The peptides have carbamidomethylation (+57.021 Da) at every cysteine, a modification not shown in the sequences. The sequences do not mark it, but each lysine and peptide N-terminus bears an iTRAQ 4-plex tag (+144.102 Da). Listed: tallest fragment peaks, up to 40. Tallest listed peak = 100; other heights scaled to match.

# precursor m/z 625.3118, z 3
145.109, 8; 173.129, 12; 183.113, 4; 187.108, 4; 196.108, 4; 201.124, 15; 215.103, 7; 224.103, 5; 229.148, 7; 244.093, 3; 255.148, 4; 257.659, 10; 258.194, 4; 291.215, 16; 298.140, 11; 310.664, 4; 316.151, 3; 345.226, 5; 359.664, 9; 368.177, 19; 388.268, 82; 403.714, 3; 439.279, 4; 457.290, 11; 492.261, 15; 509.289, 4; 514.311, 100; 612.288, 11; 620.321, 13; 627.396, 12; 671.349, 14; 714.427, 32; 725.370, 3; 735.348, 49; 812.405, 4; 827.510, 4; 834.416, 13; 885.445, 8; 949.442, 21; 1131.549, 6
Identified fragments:
  291.215 y1 +K
  388.268 y2 +P
  612.288 y4 +GS(ph)
  725.370 y5 +L
  812.405 y6 +S
  258.194 b1 +I
  345.226 b2 +S
  492.261 b3 +M(ox)
  620.321 b4 +Q
  735.348 b5 +D
  834.416 b6 +V
  949.442 b7 +D
  457.290 y3-H3PO4
  229.148 y3-H3PO4^2
  514.311 y4-H3PO4
  257.659 y4-H3PO4^2
  627.396 y5-H3PO4
  714.427 y6-H3PO4
  827.510 y7-H3PO4
  671.349 b5-CH4SO
  885.445 b7-CH4SO
  1131.549 b9-H2O
  173.129 int(LS-CO)
  183.113 int(LS-H2O)
  187.108 int(DV-CO)
  201.124 int(LS)
  215.103 int(DV)
  244.093 int(QD)
  298.140 int(DLS-H2O)
  316.151 int(DLS)
  145.109 cleaved tag
Assignment: ISM(ox)QDVDLSLGS(ph)PK [confident]
Mods: oxidation on M3 and phosphorylation on S12
Calculated mass: 1872.9148 Da
Mass error: -0.6 ppm
Explained intensity: 90%
Backbone bonds with an ion: 12 of 13
Protein's organism: Homo sapiens
Observed mass: 1872.914 Da
Stretches of unproven order: G11-S12

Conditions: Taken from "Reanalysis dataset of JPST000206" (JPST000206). Organism(s): Homo sapiens. Conditions of this sample: strain: HCT116; material: cells; extract: IMAC phosphopeptide enrichment; itraq mix: metastatic clone (116, 117) and non-metastatic parent clone (114, 115). Proteins were subjected to digestion with trypsin. Run on LTQ Orbitrap Velos.